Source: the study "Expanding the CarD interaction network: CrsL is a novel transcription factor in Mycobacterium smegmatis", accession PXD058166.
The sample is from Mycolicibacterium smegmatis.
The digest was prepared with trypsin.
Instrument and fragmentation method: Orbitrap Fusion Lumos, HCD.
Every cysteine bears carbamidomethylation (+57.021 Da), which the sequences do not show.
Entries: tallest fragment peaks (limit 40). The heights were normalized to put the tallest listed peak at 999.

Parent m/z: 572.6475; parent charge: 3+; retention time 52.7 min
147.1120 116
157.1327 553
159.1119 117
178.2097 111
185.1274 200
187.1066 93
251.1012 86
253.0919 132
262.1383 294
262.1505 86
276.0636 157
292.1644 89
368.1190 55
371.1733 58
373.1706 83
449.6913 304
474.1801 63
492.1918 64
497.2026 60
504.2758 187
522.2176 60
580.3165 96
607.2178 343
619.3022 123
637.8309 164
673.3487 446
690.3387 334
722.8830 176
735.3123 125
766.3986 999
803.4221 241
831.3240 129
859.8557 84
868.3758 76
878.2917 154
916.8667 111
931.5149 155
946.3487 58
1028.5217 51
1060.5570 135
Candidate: ALSVADVEKIADLESR
Certainty: 0.90
Molecular formula: C73H126N20O27
Calculated mass: 1714.9101 Da
Share of listed intensity explained: 60%
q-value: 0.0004
Protein: Large ribosomal subunit protein uL10 (rplJ, A0QS62)
Precursor neutral mass: 1714.921 Da
Fragment assignments:
ion	m/z
a2	157.1327
int SV-CO	159.1119
b2	185.1274
int SV	187.1066
y2	262.1505
int SVAD	373.1706
y4	504.2758
y10 2+	580.3165
y5	619.3022
y11 2+	637.8309
y12 2+	673.3487
y6	690.3387
y13 2+	722.8830
y14 2+	766.3986
y7	803.4221
y8	931.5149
y9	1060.5570